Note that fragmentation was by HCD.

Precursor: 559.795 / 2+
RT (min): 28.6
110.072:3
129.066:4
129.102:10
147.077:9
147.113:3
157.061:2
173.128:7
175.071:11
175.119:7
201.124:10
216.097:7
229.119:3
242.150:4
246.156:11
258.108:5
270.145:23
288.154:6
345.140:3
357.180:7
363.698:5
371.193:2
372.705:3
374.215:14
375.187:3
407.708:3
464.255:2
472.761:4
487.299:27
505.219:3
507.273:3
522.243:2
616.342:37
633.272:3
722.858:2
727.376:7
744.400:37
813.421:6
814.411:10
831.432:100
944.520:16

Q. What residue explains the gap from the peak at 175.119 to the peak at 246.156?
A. gap=71.037; residue=alanine (A); residue mass=71.037

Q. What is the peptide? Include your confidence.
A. SSLSQELQAR [99%]

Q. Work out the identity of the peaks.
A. 175.12 is y1 +R; 246.16 is y2 +A; 374.22 is y3 +Q; 487.30 is y4 +L; 616.34 is y5 +E; 744.40 is y6 +Q; 372.71 is y6(2+); 831.43 is y7 +S; 944.52 is y8 +L; 472.76 is y8(2+); 175.07 is b2 +SS; 288.15 is b3 +L; 375.19 is b4 +S; 363.70 is y6-H2O(2+); 813.42 is y7-H2O; 814.41 is y7-NH3; 407.71 is y7-NH3(2+); 507.27 is y9-H2O(2+); 157.06 is b2-H2O; 270.15 is b3-H2O; 357.18 is b4-H2O; 147.08 is a2; 173.13 is internal SL-CO; 201.12 is internal SL; 216.10 is internal SQ; 242.15 is internal LQ; 258.11 is internal QE; 345.14 is internal SQE; 371.19 is internal QEL